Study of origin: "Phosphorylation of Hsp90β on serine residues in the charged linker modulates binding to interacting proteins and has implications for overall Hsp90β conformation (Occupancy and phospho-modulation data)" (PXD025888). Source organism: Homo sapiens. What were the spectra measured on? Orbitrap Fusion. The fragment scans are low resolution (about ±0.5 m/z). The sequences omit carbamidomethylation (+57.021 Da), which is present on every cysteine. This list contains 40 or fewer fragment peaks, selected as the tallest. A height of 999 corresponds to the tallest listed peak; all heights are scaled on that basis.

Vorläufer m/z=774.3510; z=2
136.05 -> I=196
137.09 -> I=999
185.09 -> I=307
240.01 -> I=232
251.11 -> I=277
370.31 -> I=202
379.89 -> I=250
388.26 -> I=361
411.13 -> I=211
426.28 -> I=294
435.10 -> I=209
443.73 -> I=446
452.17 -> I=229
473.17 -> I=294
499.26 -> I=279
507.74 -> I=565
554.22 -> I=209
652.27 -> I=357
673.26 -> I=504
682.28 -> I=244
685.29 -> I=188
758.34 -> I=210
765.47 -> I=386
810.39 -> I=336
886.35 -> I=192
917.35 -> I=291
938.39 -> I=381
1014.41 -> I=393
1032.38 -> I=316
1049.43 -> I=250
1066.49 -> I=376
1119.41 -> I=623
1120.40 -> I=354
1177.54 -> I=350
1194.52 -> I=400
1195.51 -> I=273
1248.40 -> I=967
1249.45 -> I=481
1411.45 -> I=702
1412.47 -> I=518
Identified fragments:
185.09 → y1 +R[Label:13C(6)15N(4)]
473.17 → y5
673.26 → y7 +SL
917.35 → y9 +ED
1032.38 → y10 +D
1119.41 → y11 +S
1248.40 → y12 +E
1411.45 → y13 +Y
682.28 → b13^2+
411.13 → b3-H2O
499.26 → b4-NH3
765.47 → parent-H2O^2+
136.05 → imm. Y
1120.40 → y11 M+1
1249.45 → y12 M+1
1412.47 → y13 M+1
Proposed sequence: K[Label:13C(6)15N(2)]YESDEDSLGSSGR[Label:13C(6)15N(4)] - 99%
Elemental formula: C49[13C]12H96N12[15N]6O28
Precursor error: +0.5 ppm
Cleavages seen: 8 of 13
From protein: Eukaryotic elongation factor 2 kinase (EEF2K, O00418)
Protein positions: 467-480
Taxon: Homo sapiens
Precursor neutral mass: 1546.687 Da
Stretches of unproven order: E6-D7, S8-L9, G10-G13